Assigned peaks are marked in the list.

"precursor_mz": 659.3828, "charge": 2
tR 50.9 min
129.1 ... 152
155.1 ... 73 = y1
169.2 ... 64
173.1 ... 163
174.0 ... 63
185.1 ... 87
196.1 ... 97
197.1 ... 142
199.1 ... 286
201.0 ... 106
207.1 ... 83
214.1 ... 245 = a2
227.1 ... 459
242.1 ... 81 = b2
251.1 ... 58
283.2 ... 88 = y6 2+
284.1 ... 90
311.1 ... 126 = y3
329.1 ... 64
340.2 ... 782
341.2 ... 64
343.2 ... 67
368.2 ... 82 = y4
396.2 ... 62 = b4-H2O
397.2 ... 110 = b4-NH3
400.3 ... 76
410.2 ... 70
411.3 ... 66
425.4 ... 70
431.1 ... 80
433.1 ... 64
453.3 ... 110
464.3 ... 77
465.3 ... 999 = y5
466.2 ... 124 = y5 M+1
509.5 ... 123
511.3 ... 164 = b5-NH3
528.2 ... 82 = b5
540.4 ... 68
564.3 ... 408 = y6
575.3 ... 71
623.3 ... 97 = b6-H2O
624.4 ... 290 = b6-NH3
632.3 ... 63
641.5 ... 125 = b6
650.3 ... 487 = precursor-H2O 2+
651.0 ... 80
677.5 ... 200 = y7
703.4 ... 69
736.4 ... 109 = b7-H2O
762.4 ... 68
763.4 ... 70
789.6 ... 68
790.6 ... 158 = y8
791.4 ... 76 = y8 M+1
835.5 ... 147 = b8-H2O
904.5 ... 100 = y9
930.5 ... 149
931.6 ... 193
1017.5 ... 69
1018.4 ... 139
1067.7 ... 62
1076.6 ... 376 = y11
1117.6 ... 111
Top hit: QIGDNLIVPGGVK[+8.0142]
ID confidence: 0.99
Formula: C52[13C]6H100N14[15N]2O18
Monoisotopic mass: 1316.7543 Da
Mass error: -2.5 ppm
Bonds covered: 9 of 12
Species: Homo sapiens
Observed mass: 1316.751 Da
Order not fixed by the main ion series: Q1-I2, G3-D4, G11-V12

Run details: The analysed material came from Homo sapiens. For digestion, trypsin was used. Peptides were fragmented with HCD and the spectra were recorded on Orbitrap Ascend. Fragments were measured at unit resolution, so match them within 0.5 m/z.